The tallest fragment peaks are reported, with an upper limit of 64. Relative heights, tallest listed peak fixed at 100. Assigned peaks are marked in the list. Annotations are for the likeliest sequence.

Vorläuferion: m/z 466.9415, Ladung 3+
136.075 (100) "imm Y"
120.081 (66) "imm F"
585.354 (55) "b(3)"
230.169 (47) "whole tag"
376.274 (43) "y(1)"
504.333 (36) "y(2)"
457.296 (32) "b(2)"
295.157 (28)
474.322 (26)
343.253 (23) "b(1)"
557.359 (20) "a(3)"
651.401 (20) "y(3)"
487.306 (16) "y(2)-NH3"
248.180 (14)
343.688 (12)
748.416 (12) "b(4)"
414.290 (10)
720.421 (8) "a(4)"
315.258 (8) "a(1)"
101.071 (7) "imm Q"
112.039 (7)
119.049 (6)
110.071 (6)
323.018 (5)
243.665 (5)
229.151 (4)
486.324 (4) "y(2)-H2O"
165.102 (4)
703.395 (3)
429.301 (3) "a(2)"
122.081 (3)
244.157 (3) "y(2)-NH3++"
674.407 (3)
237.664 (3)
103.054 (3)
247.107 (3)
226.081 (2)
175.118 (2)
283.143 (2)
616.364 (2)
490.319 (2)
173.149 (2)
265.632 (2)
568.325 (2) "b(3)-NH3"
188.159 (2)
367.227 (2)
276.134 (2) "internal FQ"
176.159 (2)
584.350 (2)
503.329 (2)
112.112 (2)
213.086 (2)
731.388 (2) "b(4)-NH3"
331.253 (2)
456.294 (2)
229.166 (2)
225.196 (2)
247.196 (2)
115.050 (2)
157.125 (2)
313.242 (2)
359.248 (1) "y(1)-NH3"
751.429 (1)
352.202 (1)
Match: (tmt)-LNQYFQK(tmt)
ID confidence: very high, 99%
Modified residues: a TMT 6/10/11-plex tag on the N-terminus and a TMT 6/10/11-plex tag on K7 | Formula: C60[13C]8H105N13[15N]2O16 | Precursor error: -3.3 ppm | Share of listed intensity explained: 73% | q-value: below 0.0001 | Order not fixed by the main ion series: none

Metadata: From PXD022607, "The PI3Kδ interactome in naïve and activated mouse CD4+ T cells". Organism of origin: Mus musculus. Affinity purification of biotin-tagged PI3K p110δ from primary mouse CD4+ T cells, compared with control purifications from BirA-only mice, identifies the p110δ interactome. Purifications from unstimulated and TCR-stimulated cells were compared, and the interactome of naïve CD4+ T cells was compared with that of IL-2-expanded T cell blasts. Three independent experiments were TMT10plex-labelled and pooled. Experimental condition: material: CD4+ T cell blasts; extract: streptavidin affinity purification; mixed: p110δ-AviTag vs control pull-down, unstimulated vs TCR-stimulated. Digestion protease: trypsin. The spectra come from Q Exactive Plus, and fragmentation was by HCD.